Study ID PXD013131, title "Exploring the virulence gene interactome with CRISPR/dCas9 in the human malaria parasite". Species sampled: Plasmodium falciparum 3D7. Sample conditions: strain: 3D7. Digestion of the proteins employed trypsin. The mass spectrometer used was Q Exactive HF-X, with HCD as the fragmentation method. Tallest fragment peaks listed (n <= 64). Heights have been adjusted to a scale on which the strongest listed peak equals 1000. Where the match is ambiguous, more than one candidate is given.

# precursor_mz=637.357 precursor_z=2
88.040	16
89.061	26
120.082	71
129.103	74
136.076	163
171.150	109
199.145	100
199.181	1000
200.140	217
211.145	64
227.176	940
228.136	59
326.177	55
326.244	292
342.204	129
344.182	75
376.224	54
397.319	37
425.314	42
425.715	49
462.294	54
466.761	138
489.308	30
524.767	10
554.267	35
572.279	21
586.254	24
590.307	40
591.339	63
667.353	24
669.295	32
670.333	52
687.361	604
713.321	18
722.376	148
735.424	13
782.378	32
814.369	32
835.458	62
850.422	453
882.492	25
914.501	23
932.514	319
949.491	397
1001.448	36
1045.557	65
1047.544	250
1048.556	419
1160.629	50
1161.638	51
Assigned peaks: 88.040 [imm D], 129.103 [y1-H2O+], 199.181 [a2+], 211.145 [internal PL], 227.176 [b2+], 342.204 [b3+], 344.182 [internal ETI], 462.294 [y4+], 466.761 [y8++], 572.279 [internal PLMET], 591.339 [y5+], 722.376 [y6+], 835.458 [y7+], 914.501 [y8-H2O+], 932.514 [y8+], 1047.544 [y9+], 1160.629 [y10+]
Peptide: ILDPLMETITK, 99%
Theoretical neutral mass: 1272.6999 Da
Explained intensity: 48%
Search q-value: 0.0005
Protein: Coatomer subunit beta, putative (PF3D7_1429800, Q8ILG6)
Location: 133-143
Organism: Plasmodium falciparum
Measured neutral mass: 1272.699 Da
Residues the ladder does not order: T8-K11
Probably co-isolated: LLVVYPWTQR (2+), giving 326.244 [b3+], 425.314 [b4+], 590.307 [y4+], 687.361 [y5+], 850.422 [y6+], 949.491 [y7+], 1048.556 [y8+], 1161.638 [y9+]